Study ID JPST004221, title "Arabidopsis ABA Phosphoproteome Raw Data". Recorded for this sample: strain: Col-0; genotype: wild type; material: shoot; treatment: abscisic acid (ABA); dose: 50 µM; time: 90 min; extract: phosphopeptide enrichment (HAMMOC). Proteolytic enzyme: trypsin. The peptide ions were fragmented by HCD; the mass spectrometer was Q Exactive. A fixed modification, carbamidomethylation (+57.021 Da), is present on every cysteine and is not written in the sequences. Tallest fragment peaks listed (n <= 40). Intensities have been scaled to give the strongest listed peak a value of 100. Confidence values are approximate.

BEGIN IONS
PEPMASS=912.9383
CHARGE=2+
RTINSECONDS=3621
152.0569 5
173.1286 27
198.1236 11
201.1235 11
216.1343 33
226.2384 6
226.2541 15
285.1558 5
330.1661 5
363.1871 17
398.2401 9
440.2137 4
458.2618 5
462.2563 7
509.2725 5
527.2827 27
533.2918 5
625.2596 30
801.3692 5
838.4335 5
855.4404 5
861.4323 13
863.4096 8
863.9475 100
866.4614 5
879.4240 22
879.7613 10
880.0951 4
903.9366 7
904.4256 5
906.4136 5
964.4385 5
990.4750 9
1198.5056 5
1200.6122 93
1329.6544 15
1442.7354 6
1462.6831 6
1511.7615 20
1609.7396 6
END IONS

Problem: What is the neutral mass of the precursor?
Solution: 1823.862 Da, obtained as 2 × (m/z − 1.00728).

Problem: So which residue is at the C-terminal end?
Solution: It is lysine (K).

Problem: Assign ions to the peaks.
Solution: y3 +SEK = 363.1871, y4 +V = 462.2563, y5 +A = 533.2918, y8 +AEQ = 861.4323, y9 +E = 990.4750, y11 +PL = 1200.6122, y12 +E = 1329.6544, y13 +L = 1442.7354, y14 +S[+79.9663] = 1609.7396, b2 +SK = 216.1343, b5 +S[+79.9663]LE = 625.2596, b8 +PLE = 964.4385, b13 = 1462.6831, y14-98 = 1511.7615, b2-18 = 198.1236, b3-98 = 285.1558, b4-98 = 398.2401, b5-98 = 527.2827, b8-98 = 866.4614, parent-98^2+ = 863.9475, parent-18^2+ = 903.9366, parent-17^2+ = 904.4256

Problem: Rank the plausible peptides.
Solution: SKS[+79.9663]LEPLEAEQAVSEK, probability 0.98